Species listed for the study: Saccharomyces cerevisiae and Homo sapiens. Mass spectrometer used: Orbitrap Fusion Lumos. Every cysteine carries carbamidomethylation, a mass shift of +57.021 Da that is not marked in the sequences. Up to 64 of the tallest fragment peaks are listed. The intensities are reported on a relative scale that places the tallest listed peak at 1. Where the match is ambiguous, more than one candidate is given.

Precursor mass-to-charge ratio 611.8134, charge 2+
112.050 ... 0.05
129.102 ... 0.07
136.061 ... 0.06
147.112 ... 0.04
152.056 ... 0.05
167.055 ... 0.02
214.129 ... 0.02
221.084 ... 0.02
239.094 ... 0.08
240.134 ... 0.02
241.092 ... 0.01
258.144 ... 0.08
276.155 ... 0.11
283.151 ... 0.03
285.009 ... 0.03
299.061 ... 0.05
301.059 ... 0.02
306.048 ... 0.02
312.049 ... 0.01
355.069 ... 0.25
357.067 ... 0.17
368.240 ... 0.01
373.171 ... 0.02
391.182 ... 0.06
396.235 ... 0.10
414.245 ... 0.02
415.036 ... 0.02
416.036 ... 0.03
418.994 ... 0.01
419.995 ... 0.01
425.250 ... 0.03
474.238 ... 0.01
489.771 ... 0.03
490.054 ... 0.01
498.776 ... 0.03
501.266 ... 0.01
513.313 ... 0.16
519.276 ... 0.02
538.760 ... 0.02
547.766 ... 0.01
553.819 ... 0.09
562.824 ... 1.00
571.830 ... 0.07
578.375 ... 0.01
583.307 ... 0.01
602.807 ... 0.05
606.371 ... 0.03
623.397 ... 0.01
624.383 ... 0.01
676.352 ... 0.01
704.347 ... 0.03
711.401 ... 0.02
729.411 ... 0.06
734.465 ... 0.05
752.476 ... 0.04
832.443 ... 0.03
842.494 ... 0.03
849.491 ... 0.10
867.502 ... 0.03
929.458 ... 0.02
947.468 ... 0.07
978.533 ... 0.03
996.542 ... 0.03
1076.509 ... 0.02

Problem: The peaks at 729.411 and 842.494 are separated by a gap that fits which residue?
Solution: The residue mass of leucine or isoleucine (L/I) is 113.084, which matches the gap of 113.083.

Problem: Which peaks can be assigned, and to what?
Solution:
147.112  y1 +K
276.155  y2 +E
391.182  y3 +D
519.276  y4 +K
729.411  y6 +PL
842.494  y7 +I
214.129  b2 +RG
704.347  b6
832.443  b7 +K
947.468  b8 +D
474.238  b8²⁺
1076.509  b9 +E
538.760  b9²⁺
129.102  y1-H2O
258.144  y2-H2O
373.171  y3-H2O
501.266  y4-H2O
711.401  y6-H2O
283.151  b3-H3PO4
396.235  b4-H3PO4
606.371  b6-H3PO4
734.465  b7-H3PO4
849.491  b8-H3PO4
929.458  b8-H2O
425.250  b8-H3PO4²⁺
978.533  b9-H3PO4
489.771  b9-H3PO4²⁺
676.352  a6
562.824  p-H3PO4²⁺
602.807  p-H2O²⁺
583.307  internal PLKDE

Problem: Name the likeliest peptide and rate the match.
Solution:
1. RGS[Phospho]IPLKDEK [0.99]

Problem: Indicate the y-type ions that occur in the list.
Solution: y1, y2, y3, y4, y6 and y7.

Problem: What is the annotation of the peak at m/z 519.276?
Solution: m/z 519.276, ion y4, the last 4 residues (KDEK), charge 1+.

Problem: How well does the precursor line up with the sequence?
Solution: Using the theoretical m/z of 611.8132, one obtains an error of +0.3 ppm.

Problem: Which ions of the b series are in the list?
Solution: b2, b6, b7, b8 and b9.